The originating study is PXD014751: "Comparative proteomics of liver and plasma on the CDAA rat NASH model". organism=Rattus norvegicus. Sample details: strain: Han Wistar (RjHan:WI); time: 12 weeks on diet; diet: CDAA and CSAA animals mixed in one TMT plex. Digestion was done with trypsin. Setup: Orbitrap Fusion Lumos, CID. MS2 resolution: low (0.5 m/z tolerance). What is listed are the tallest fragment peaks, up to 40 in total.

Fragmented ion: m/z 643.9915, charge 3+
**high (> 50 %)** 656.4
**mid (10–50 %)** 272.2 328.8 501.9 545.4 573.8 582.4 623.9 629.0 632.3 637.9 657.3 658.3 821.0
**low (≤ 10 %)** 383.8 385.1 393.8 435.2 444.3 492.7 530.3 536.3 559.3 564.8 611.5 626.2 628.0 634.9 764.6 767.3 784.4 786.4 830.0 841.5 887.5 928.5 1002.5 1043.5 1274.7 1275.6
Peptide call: [TMT6plex]-HYQQTDSGQPSSIPR
P(correct): 99%
Molecular formula: C79[13C]4H129N24[15N]O28 | Calculated monoisotopic mass: 1928.9543 Da | Intensity explained: 83% | Backbone bonds with an ion: 10 of 14 | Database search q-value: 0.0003 | Protein: Threonine synthase-like 2 (Thnsl2, Q5M7T9) | Location: 400-414 | Organism: Rattus norvegicus | Observed mass: 1928.953 Da | Specificity: one end was not made by the enzyme | Residues the ladder does not order: H1-Y2, P14-R15
Matched peaks: 272.2: y2, 328.8: y6^2, 383.8: y7-H2O^2, 385.1: y3, 393.8: b4^2, 435.2: b5-H2O^2, 444.3: b5^2, 501.9: b6^2, 530.3: b2, 536.3: b7-H2O^2, 545.4: b7^2, 559.3: y5, 564.8: b8-H2O^2, 573.8: b8^2, 628.0: y12-H2O^2, 629.0: b9-H2O^2, 637.9: b9^2, 656.4: y6, 657.3: y6+i, 764.6: b12-H2O^2, 784.4: y7, 786.4: b4, 821.0: b13-H2O^2, 830.0: b13^2, 841.5: y8, 887.5: b5, 928.5: y9, 1002.5: b6, 1043.5: y10, 1274.7: b9, 1275.6: b9+i